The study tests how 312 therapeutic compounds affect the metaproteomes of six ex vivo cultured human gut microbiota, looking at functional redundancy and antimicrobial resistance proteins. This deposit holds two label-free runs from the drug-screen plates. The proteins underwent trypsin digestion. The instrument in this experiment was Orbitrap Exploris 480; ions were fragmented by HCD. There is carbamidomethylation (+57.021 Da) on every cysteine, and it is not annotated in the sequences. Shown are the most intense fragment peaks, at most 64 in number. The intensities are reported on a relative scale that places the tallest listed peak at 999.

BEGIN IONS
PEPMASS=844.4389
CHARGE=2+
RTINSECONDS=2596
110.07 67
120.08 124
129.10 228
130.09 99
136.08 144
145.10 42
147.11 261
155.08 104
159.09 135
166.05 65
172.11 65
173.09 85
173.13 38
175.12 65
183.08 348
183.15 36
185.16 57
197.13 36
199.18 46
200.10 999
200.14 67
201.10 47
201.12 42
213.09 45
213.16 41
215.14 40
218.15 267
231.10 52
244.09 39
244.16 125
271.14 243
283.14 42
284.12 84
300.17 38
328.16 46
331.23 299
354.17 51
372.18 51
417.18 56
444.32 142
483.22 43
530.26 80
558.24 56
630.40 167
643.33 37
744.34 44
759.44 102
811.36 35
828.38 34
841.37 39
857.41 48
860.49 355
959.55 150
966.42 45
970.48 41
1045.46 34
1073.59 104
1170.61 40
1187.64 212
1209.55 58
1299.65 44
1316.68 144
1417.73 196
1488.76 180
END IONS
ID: AQATENNVTEWILAK (99%)
PTMs: none | Formula: C74H118N20O25 | Monoisotopic mass: 1686.8577 Da | Precursor mass error: +3.3 ppm | Matched intensity: 78% | Bond coverage: 13 of 14 | Order taken from the database: A1-Q2
Assigned peaks: b2 at 200.10 | y7 at 860.49 | b2-NH3 at 183.08 | y3 at 331.23 | y2 at 218.15 | y1 at 147.11 | b3 at 271.14 | y1-H2O at 129.10 | y10 at 1187.64 | y12 at 1417.73 | y13 at 1488.76 | y5 at 630.40 | y8 at 959.55 | y11 at 1316.68 | y4 at 444.32 | immonium W at 159.09 | int(AT-H2O) at 155.08 | y9 at 1073.59 | y6 at 759.44 | y1-NH3 at 130.09 | int(AT) at 173.09 | int(TEWI) at 530.26 | a2 at 172.11 | int(TEW) at 417.18 | int(TE) at 231.10 | b4 at 372.18 | b4-H2O at 354.17 | int(NNV) at 328.16 | int(TE-H2O) at 213.09 | y11-NH3 at 1299.65 | b5-H2O at 483.22 | int(AT-CO) at 145.10 | y2-NH3 at 201.12 | y10-NH3 at 1170.61 | int(EN) at 244.09 | b8-NH3 at 811.36 | b8 at 828.38